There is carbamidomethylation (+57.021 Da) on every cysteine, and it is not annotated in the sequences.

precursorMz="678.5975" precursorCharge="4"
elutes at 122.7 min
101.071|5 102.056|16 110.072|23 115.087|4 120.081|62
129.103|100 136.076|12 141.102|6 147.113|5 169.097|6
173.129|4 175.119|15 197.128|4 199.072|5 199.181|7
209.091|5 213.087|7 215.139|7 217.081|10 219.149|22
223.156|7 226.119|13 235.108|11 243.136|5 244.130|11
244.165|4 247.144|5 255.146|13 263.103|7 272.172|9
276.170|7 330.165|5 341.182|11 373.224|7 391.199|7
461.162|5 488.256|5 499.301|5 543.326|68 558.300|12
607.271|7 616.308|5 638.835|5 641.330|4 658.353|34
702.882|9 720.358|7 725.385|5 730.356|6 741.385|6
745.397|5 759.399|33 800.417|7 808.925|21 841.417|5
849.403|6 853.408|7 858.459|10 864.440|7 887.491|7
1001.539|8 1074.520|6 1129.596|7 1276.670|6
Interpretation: VFKDFSELEPDKFQNKTN(+0.98)GITPR
Match probability: 0.99
PTMs: deamidation on N18; Precursor error: +0.2 ppm; Bonds covered: 14 of 22; Species: Homo sapiens; Precursor neutral mass: 2710.361 Da
Identified fragments: 101.071 [immonium Q], 102.056 [immonium E], 120.081 [immonium F], 175.119 [y1], 197.128 [internal IT-H2O], 199.072 [internal SE-H2O], 213.087 [internal PD], 215.139 [internal IT], 217.081 [internal SE], 219.149 [a2], 235.108 [internal FS], 243.136 [internal EL], 244.130 [internal KD], 247.144 [b2], 255.146 [y2-NH3], 263.103 [internal DF], 272.172 [y2], 276.170 [internal FK], 330.165 [internal SEL], 341.182 [internal PDK], 373.224 [y3], 391.199 [internal FKD], 543.326 [y5], 616.308 [internal PDKFQ], 638.835 [y11++], 641.330 [y6-NH3], 658.353 [y6], 702.882 [y12++], 730.356 [internal PDKFQN], 759.399 [y7], 800.417 [y14-NH3++], 808.925 [y14++], 853.408 [b7], 864.440 [y15-H2O++], 887.491 [y8], 1001.539 [y9], 1129.596 [y10], 1276.670 [y11]

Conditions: Organism: Homo sapiens. Experimental condition: material: peripheral blood mononuclear cells; treatment: untreated control; extract: cytoplasmic proteins; method: LC-MS/MS, Q Exactive. Digestion: trypsin. Fragmentation type: HCD.